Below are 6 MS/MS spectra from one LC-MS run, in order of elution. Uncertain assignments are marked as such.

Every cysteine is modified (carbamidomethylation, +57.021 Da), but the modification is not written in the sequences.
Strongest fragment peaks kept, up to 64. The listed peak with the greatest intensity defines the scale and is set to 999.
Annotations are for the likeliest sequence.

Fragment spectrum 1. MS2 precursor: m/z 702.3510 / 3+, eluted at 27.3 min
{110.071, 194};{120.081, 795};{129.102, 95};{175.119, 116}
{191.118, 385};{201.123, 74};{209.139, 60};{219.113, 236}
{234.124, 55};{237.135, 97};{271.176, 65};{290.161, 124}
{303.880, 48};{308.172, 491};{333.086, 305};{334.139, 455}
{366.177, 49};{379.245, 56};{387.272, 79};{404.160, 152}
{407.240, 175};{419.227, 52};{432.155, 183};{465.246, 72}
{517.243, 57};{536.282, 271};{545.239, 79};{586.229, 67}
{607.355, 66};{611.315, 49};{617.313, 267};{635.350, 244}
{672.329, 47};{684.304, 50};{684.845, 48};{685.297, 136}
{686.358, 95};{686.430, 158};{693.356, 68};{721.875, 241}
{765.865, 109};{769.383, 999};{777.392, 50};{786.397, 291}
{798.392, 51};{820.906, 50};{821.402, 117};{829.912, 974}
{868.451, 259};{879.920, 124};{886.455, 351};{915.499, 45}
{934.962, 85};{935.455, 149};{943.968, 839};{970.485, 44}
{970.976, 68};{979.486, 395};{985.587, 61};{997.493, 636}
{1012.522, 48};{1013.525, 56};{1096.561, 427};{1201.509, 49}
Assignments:
| m/z | ion |
|---|---|
| 686.43 | y6 |
| 915.50 | y8 +ND |
| 686.36 | y12^2+ |
| 721.88 | y13^2+ +A |
| 786.40 | y14^2+ +E |
| 829.91 | y15^2+ +S |
| 886.46 | y16^2+ +L |
| 943.97 | y17^2+ +D |
| 979.49 | y18^2+ +A |
| 219.11 | b2 +FA |
| 334.14 | b3 +D |
| 129.10 | y1-H2O |
| 201.12 | y2-NH3 |
| 1012.52 | y9-H2O |
| 777.39 | y14-H2O^2+ |
| 820.91 | y15-H2O^2+ |
| 821.40 | y15-NH3^2+ |
| 934.96 | y17-H2O^2+ |
| 970.49 | y18-H2O^2+ |
| 191.12 | a2 |
| 120.08 | immonium F |
| 1013.53 | y9-H2O iso1 |
Best hit: FADLSEAANRN[+0.9840]NDALRQAK, low; alternatively FADLSEAAN[+0.9840]RNNDALRQAK, very low
Localization is not certain.
Precursor neutral mass: 2104.031 Da

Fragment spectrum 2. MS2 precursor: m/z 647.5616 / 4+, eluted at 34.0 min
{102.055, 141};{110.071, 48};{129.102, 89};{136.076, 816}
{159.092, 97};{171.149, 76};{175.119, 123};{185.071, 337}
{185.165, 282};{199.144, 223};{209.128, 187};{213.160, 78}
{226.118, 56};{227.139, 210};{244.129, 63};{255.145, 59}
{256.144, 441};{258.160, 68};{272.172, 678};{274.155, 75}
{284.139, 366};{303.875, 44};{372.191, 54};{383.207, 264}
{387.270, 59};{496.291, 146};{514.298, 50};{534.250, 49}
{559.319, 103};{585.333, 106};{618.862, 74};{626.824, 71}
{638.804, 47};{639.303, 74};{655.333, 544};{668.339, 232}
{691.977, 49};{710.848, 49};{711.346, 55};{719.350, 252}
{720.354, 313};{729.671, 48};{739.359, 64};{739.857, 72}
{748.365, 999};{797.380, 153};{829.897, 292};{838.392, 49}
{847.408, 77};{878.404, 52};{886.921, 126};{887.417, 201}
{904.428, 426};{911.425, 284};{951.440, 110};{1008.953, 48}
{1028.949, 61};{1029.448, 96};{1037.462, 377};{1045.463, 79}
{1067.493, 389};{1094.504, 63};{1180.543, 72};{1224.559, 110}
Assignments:
| m/z | ion |
|---|---|
| 175.12 | y1 +R |
| 272.17 | y2 +P |
| 585.33 | y5 +ALE |
| 626.82 | y11^2+ |
| 655.33 | y12^2+ +G |
| 748.37 | y14^2+ +GE |
| 829.90 | y15^2+ +Y |
| 886.92 | y16^2+ +N |
| 951.44 | y17^2+ +E |
| 1008.95 | y18^2+ +D |
| 514.30 | b4 |
| 1037.46 | b19^2+ |
| 691.98 | b19^3+ |
| 729.67 | b20^3+ +L |
| 255.15 | y2-NH3 |
| 710.85 | y13-H2O^2+ |
| 711.35 | y13-NH3^2+ |
| 739.36 | y14-H2O^2+ |
| 739.86 | y14-NH3^2+ |
| 878.40 | y16-NH3^2+ |
| 284.14 | b2-H2O |
| 383.21 | b3-H2O |
| 496.29 | b4-H2O |
| 668.34 | b6-H2O |
| 797.38 | b7-H2O |
| 911.43 | b8-H2O |
| 1028.95 | b19-NH3^2+ |
| 274.16 | a2 |
| 171.15 | VV-CO internal |
| 185.17 | VI-CO internal |
| 199.14 | VV internal |
| 213.16 | VI internal |
| 102.06 | immonium E |
| 110.07 | immonium H |
| 136.08 | immonium Y |
| 159.09 | immonium W |
| 887.42 | y16^2+ iso1 |
| 1029.45 | b19-NH3^2+ iso1 |
Best hit: W[+15.9949]VVIGDENYGEGSSREHAALEPR, moderate
Precursor neutral mass: 2586.217 Da

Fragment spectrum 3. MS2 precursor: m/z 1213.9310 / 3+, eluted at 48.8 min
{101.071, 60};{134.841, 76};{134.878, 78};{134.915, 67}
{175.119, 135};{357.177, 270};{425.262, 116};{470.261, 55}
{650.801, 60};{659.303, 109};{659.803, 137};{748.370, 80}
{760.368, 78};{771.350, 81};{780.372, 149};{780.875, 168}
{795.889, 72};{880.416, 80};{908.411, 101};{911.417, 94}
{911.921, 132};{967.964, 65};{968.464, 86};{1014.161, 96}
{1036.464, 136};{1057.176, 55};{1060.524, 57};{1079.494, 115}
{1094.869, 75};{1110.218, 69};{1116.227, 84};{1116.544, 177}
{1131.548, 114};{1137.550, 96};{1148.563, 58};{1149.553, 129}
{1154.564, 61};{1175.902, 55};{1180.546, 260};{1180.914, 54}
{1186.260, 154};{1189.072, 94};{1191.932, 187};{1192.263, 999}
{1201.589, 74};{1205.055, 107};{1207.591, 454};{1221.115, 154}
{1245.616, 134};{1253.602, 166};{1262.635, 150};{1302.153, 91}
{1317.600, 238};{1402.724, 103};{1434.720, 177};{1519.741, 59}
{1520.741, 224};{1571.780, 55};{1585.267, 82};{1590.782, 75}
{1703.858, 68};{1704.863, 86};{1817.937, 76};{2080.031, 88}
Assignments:
| m/z | ion |
|---|---|
| 175.12 | y1 +R |
| 425.26 | y3 +HI |
| 1079.49 | y8 |
| 1180.55 | y9 +T |
| 1317.60 | y10 +H |
| 659.30 | y10^2+ |
| 780.88 | y12^2+ +N[+0.9840]K |
| 911.92 | y14^2+ +FD |
| 968.46 | y15^2+ +I |
| 1060.52 | y17^2+ +AL |
| 1189.07 | y19^2+ +QE |
| 1245.62 | y20^2+ +I |
| 1302.15 | y21^2+ +L |
| 1434.72 | y23^2+ +HQ |
| 1520.74 | y25^2+ +GD |
| 1585.27 | y26^2+ +E |
| 1094.87 | y27^3+ +L |
| 1137.55 | y28^3+ +Q |
| 1175.90 | y29^3+ +D |
| 357.18 | b3 +IDQ |
| 470.26 | b4 +L |
| 771.35 | b7 +EGD |
| 908.41 | b8 +H |
| 1036.46 | b9 +Q |
| 1149.55 | b10 +L |
| 1262.64 | b11 +I |
| 1519.74 | b13 +QE |
| 760.37 | b13^2+ |
| 1590.78 | b14 +A |
| 795.89 | b14^2+ |
| 1703.86 | b15 +L |
| 1253.60 | y10-CH4SO |
| 650.80 | y10-NH3^2+ |
| 1116.54 | y18-NH3^2+ |
| 1131.55 | b10-H2O |
| 1221.12 | b21-H2O^2+ |
| 880.42 | a8 |
| 1192.26 | precursor-CH4SO^3+ |
| 1207.59 | precursor-H2O^3+ |
| 101.07 | immonium Q |
| 659.80 | y10^2+ iso1 |
| 1704.86 | b15 iso1 |
Best hit: IDQLEGDHQLIQEALIFDN[+0.9840]KHTNYTM[+15.9949]EHIR selected as M+1, high
Mods: deamidation on N19 and oxidation on M26; Cleavages seen: 20 of 29; Precursor neutral mass: 3638.771 Da (M+1 peak)

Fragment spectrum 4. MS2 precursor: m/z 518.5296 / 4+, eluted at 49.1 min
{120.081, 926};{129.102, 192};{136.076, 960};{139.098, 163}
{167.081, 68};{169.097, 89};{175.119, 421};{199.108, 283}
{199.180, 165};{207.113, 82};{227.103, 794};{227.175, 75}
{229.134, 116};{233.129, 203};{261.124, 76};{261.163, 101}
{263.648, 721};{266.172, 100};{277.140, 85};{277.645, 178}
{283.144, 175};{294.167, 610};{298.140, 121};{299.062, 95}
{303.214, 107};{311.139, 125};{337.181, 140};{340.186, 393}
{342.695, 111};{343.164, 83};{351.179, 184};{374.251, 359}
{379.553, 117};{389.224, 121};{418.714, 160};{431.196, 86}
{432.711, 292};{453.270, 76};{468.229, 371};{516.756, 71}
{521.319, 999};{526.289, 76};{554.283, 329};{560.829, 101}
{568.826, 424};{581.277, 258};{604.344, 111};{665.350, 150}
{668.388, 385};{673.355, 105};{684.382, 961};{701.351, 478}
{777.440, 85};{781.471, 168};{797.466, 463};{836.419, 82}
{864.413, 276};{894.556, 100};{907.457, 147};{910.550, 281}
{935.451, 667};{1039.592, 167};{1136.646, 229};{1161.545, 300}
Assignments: none
Best hit: no confident match
Precursor neutral mass: 2070.089 Da

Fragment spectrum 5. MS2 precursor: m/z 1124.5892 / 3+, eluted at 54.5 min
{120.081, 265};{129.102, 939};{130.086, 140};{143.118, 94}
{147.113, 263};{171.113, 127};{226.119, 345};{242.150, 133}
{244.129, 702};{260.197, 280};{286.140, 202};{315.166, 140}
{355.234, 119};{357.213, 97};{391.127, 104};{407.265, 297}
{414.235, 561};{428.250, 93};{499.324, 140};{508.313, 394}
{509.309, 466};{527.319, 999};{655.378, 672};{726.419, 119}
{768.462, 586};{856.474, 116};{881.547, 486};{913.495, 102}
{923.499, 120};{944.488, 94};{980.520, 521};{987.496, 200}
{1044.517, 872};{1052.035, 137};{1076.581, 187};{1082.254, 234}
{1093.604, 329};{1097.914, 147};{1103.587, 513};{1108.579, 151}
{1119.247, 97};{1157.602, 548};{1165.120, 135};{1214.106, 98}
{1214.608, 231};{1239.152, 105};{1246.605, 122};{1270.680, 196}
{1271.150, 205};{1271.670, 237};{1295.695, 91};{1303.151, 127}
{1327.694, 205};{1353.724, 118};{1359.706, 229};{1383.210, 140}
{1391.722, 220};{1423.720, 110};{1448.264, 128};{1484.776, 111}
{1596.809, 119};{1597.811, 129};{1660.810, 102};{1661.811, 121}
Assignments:
| m/z | ion |
|---|---|
| 147.11 | y1 +K |
| 260.20 | y2 +L |
| 407.27 | y3 +F |
| 508.31 | y4 +T |
| 726.42 | y6 +AF |
| 987.50 | y9 +GGM[+15.9949] |
| 1044.52 | y10 +G |
| 1157.60 | y11 +I |
| 1270.68 | y12 +I |
| 171.11 | b2 +VA |
| 286.14 | b3 +D |
| 414.24 | b4 +K |
| 527.32 | b5 +I |
| 655.38 | b6 +Q |
| 768.46 | b7 +L |
| 881.55 | b8 +I |
| 129.10 | y1-H2O |
| 130.09 | y1-NH3 |
| 923.50 | y9-CH4SO |
| 980.52 | y10-CH4SO |
| 1093.60 | y11-CH4SO |
| 509.31 | b5-H2O |
| 1423.72 | b26-H2O^2+ |
| 143.12 | a2 |
| 499.32 | a5 |
| 242.15 | IQ internal |
| 244.13 | DK internal |
| 315.17 | ADK internal |
| 355.23 | IQL internal |
| 357.21 | DKI internal |
| 428.25 | ADKI internal |
| 120.08 | immonium F |
Best hit: VADKIQLINNM[+31.9898]LDKVNEMIIGGGM[+15.9949]AFTFLK, low; alternatively VADKIQLINNMLDKVNEM[+31.9898]IIGGGM[+15.9949]AFTFLK, very low
Localization is not certain.
Precursor neutral mass: 3370.746 Da

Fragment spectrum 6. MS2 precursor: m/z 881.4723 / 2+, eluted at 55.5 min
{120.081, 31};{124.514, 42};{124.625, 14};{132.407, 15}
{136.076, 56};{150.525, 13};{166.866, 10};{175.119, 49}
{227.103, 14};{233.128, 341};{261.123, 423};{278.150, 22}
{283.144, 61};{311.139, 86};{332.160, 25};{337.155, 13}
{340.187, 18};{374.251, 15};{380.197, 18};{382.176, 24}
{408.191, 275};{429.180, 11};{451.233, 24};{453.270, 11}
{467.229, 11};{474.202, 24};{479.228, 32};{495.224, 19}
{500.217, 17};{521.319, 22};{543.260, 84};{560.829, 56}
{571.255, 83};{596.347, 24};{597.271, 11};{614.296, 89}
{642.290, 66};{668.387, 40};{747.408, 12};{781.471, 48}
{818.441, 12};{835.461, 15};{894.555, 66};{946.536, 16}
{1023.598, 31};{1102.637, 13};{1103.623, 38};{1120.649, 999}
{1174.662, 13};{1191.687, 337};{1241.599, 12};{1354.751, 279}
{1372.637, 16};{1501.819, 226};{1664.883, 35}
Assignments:
| m/z | ion |
|---|---|
| 175.12 | y1 +R |
| 374.25 | y3 +AK |
| 521.32 | y4 +F |
| 668.39 | y5 +F |
| 781.47 | y6 +L |
| 894.56 | y7 +L |
| 1023.60 | y8 +E |
| 1120.65 | y9 +P |
| 560.83 | y9^2+ |
| 1191.69 | y10 +A |
| 596.35 | y10^2+ |
| 1354.75 | y11 +Y |
| 1501.82 | y12 +F |
| 1664.88 | y13 +Y |
| 261.12 | b2 +PY |
| 408.19 | b3 +F |
| 571.26 | b4 +Y |
| 642.29 | b5 +A |
| 1102.64 | y9-H2O |
| 1103.62 | y9-NH3 |
| 1174.66 | y10-NH3 |
| 233.13 | a2 |
| 380.20 | a3 |
| 543.26 | a4 |
| 614.30 | a5 |
| 227.10 | PE internal |
| 283.14 | YF-CO internal |
| 311.14 | YF internal |
| 332.16 | YAP internal |
| 340.19 | PEL internal |
| 382.18 | FYA internal |
| 453.27 | PELL internal |
| 474.20 | YFY internal |
| 479.23 | FYAP internal |
| 747.41 | PELLFF internal |
| 120.08 | immonium F |
| 136.08 | immonium Y |
Best hit: PYFYAPELLFFAKR, very high
Mods: none; Cleavages seen: 12 of 13; Precursor neutral mass: 1760.930 Da

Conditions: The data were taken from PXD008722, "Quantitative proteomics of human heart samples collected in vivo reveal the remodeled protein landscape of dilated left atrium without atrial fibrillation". Organism(s): Homo sapiens. The sample: material: right atrium biopsy; clinical group: mitral valve regurgitation; fraction: 7. The proteins underwent trypsin digestion. The peptide ions were fragmented by HCD; the mass spectrometer was Q Exactive.